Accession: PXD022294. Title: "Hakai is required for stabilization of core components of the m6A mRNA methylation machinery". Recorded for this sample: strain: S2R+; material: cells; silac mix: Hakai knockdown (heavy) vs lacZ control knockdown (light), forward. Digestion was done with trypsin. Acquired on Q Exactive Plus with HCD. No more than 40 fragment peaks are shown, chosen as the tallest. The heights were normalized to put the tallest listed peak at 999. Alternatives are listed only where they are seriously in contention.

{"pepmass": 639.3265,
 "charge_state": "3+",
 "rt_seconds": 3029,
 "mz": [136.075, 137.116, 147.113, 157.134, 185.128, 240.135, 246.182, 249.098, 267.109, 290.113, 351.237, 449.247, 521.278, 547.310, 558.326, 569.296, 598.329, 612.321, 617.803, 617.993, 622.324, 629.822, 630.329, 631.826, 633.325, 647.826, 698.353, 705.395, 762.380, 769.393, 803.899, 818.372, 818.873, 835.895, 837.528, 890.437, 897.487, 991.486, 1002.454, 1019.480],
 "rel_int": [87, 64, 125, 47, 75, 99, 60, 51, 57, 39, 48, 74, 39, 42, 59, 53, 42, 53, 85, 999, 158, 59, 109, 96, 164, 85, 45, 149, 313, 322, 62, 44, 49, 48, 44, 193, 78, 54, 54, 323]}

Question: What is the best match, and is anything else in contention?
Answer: ALREYEQEKFTQM(+15.99)VK, probability 0.99

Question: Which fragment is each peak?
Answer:
147.113 y1
246.182 y2
521.278 y4
622.324 y5
769.393 y6
897.487 y7
449.247 y7++
185.128 b2
762.380 b6
890.437 b7
1019.480 b8
647.826 b10++
698.353 b11++
835.895 b13++
558.326 y5-CH4SO
705.395 y6-CH4SO
1002.454 b8-NH3
157.134 a2
991.486 a8
617.993 parent-CH4SO+++
136.075 immonium Y

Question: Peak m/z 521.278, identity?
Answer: That peak, m/z 521.278, is y4: the last 4 residues (QMVK), charge 1+.

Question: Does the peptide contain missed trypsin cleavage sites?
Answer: 2: after R3 and K9.

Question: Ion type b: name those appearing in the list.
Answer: b2, b6, b7, b8, b10, b11 and b13.

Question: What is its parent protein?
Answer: T-complex protein 1 subunit epsilon (CCT5, Q7KKI0), residues 277 to 291 (other genes whose proteins hold it: 1).